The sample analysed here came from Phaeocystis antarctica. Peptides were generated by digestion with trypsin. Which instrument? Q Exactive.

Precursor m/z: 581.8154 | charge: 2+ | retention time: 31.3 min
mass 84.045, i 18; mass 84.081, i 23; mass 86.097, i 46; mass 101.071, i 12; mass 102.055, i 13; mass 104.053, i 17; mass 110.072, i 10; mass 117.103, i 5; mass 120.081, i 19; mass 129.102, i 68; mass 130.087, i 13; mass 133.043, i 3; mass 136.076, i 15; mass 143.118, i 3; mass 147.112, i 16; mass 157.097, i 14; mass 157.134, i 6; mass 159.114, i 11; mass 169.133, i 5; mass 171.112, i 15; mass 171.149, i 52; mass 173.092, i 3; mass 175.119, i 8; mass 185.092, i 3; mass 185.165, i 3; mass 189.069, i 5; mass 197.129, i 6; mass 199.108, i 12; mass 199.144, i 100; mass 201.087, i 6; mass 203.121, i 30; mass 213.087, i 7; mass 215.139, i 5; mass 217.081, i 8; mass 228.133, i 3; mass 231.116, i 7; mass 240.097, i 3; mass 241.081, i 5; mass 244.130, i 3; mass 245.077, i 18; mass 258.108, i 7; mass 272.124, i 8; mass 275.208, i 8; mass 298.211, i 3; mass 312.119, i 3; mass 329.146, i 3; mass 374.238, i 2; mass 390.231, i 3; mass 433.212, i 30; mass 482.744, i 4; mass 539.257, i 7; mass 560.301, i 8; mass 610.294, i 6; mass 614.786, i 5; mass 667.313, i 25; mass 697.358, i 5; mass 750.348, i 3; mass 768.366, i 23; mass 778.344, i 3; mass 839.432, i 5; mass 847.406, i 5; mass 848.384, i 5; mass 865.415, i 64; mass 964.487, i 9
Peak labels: 175.119: y1 +R; 539.257: y5; 610.294: y6 +A; 667.313: y7 +G; 768.366: y8 +T; 865.415: y9 +P; 433.212: y9(2+); 964.487: y10 +V; 482.744: y10(2+); 199.144: b2 +VV; 298.211: b3 +V; 750.348: y8-H2O; 847.406: y9-H2O; 848.384: y9-NH3; 171.149: a2; 169.133: internal-VP-CO; 171.112: internal-PT-CO; 197.129: internal-VP; 199.108: internal-PT; 136.076: imm(Y)
Ranked matches:
* VVVPTGAGYSGR - 99%
Formula: C51H83N15O16 | Calculated monoisotopic mass: 1161.6142 Da | Matched intensity: 46% | Bond coverage: 7 of 11 | Order not shown by the fragments: G8-G11